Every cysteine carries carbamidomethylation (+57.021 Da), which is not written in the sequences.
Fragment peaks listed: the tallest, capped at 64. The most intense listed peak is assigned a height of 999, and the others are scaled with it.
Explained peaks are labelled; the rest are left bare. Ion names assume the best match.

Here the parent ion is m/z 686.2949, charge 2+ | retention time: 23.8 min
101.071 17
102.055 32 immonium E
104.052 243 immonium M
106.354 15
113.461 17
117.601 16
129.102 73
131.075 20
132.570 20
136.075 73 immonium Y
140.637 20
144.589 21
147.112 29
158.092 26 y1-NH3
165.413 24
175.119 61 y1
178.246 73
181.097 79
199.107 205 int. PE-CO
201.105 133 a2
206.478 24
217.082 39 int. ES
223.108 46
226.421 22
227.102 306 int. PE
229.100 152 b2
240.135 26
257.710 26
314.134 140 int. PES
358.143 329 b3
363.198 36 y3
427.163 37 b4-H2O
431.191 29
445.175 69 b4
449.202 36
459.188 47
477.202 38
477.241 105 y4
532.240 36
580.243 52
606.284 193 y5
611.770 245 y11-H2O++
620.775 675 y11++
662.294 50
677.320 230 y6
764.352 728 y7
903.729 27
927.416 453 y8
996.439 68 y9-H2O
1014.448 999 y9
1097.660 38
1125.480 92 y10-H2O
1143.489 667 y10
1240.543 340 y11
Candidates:
1. MPESYSAENTSR | confident, 99%
Modified residues: none | Chemical formula: C55H86N16O23S | Calculated monoisotopic mass: 1370.5772 Da | Matched intensity: 88% | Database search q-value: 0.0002 | Precursor neutral mass: 1370.575 Da | Order taken from the database: T10-S11

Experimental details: Species of origin: Prevotella intermedia ATCC 25611 = DSM 20706. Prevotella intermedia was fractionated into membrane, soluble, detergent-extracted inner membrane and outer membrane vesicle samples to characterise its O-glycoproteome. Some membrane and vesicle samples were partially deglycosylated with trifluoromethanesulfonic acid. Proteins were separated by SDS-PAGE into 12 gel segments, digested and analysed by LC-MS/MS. Sample details: strain: ATCC 25611. Protein digestion was performed with trypsin. MS instrument: Orbitrap Fusion Lumos.